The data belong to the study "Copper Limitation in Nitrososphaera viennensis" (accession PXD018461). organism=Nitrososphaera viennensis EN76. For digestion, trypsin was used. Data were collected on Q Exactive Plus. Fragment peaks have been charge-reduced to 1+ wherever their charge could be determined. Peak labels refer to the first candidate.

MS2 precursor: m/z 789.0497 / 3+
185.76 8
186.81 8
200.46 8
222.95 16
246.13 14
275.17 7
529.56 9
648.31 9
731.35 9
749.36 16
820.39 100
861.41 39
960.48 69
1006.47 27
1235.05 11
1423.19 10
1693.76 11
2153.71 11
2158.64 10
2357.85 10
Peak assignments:
- 648.31: b5
- 731.35: b6-H2O
- 749.36: b6
- 820.39: b7
- 861.41: y7
- 960.48: y8
- 1006.47: b8
Peptide call: (carb)-RADYVTAWWNVVNWDEVAK
Confidence in the match: 0.35
Next best: other (0.65)
Measured neutral mass: 2364.127 Da